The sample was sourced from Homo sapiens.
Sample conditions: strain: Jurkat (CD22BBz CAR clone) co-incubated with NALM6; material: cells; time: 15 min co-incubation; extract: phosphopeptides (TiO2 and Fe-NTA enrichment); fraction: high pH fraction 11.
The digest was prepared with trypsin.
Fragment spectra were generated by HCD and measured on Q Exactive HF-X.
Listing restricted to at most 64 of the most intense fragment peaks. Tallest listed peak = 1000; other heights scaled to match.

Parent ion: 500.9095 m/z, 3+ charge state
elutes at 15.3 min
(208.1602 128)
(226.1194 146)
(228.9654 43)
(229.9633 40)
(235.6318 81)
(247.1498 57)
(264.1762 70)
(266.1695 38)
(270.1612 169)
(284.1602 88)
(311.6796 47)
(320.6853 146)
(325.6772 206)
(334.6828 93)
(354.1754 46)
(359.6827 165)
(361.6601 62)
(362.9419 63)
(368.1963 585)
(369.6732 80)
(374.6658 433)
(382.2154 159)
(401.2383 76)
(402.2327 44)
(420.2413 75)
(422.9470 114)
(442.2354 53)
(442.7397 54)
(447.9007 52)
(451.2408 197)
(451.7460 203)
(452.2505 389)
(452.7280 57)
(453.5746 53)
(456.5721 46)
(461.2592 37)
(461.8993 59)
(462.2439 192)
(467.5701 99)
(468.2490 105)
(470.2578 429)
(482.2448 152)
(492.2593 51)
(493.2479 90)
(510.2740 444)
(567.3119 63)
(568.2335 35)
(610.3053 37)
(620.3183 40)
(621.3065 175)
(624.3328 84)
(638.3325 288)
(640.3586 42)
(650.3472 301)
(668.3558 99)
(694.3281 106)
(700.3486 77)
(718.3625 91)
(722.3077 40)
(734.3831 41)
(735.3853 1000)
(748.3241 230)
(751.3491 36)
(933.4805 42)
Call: TR(+6.02)HS(+79.97)PTPQQSNR(+6.02)
ID confidence: 0.99
Theoretical neutral mass: 1499.7033 Da; Precursor mass error: +2.2 ppm; Share of listed intensity explained: 59%; Bonds covered: 7 of 11; Protein: Serine/arginine repetitive matrix protein 1 (SRRM1, Q8IYB3); Taxon: Homo sapiens; Precursor neutral mass: 1499.707 Da; Residues the ladder does not order: T1-R2, P5-T6, S10-R12
Labelled peaks: 735.3853 is y6, 368.1963 is y6^2+, 510.2740 is y4, 374.6658 is b6-H2O^2+, 470.2578 is b4-H3PO4, 638.3325 is y5, 748.3241 is b6-H2O, 621.3065 is y5-NH3, 359.6827 is y6-NH3^2+, 382.2154 is y3, 226.1194 is int. PQ, 468.2490 is precursor-H3PO4^3+, 668.3558 is b6-H3PO4, 334.6828 is b6-H3PO4^2+, 718.3625 is y6-NH3, 493.2479 is y4-NH3, 284.1602 is b5-H3PO4^2+, 235.6318 is b4-H3PO4^2+, 401.2383 is b3, 264.1762 is b2, 567.3119 is b5-H3PO4, 247.1498 is b2-NH3, 492.2593 is y4-H2O, 354.1754 is int. PQQ, 933.4805 is y8, 620.3183 is y5-H2O, 568.2335 is b4